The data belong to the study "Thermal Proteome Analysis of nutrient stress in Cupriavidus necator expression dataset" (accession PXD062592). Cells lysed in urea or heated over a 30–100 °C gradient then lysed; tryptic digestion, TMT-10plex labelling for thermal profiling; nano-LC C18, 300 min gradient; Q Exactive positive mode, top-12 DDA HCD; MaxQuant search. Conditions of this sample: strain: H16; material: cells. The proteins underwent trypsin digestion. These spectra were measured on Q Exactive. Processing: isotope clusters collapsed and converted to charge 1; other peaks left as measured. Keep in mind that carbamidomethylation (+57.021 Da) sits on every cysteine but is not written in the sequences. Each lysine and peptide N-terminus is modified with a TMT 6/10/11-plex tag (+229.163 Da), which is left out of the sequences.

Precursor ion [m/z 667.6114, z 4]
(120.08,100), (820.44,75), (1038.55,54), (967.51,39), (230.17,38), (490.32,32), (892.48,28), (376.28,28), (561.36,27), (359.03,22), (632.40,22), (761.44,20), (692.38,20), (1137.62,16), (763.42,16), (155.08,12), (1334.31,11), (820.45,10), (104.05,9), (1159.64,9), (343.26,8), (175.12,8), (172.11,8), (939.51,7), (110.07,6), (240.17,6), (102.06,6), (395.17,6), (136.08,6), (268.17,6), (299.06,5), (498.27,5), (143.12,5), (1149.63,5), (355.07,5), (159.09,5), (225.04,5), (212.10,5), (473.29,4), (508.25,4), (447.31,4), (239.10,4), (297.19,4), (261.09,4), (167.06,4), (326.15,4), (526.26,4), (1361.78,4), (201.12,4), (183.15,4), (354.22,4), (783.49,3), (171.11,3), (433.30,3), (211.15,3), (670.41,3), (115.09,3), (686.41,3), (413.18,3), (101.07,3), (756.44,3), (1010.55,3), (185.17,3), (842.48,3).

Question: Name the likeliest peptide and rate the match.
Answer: LFSDAGFAVISGGGPGIMEAANK
Confidence: near certain

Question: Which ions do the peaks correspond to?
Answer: 376.28 -> y1, 561.36 -> y3, 632.40 -> y4, 761.44 -> y5, 892.48 -> y6, 1159.64 -> y9, 343.26 -> b1, 490.32 -> b2, 692.38 -> b4, 763.42 -> b5, 820.44 -> b6, 967.51 -> b7, 1038.55 -> b8, 1137.62 -> b9, 473.29 -> y2-NH3, 939.51 -> a7, 1010.55 -> a8, 143.12 -> int AV-CO, 155.08 -> int GP, 171.11 -> int AV, 201.12 -> int IS, 212.10 -> int GGP, 261.09 -> int ME, 268.17 -> int PGI, 102.06 -> imm. E, 104.05 -> imm. M, 120.08 -> imm. F, 230.17 -> whole tag

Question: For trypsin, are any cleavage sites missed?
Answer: Missed sites: 0.

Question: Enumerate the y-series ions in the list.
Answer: y1, y3, y4, y5, y6 and y9.